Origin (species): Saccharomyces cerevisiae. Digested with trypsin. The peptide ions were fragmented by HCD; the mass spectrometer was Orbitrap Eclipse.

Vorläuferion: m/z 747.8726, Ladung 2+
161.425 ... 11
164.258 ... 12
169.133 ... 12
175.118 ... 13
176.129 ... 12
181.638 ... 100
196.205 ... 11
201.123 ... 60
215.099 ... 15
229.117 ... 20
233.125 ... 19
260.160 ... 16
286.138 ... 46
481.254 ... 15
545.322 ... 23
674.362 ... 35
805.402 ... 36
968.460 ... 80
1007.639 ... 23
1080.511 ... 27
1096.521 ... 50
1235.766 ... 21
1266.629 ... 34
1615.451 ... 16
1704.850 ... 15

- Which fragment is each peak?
  968.46 is y7, 201.12 is a2, 1096.52 is y8, 286.14 is b3, 805.40 is y6, 674.36 is y5, 1266.63 is y10, 545.32 is y4, 229.12 is b2, 175.12 is y1

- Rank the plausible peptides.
  1. DIGLQYMEAWLR (confidence 99%)

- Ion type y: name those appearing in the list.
  y1, y4, y5, y6, y7, y8 and y10.

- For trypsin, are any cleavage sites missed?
  No missed cleavages.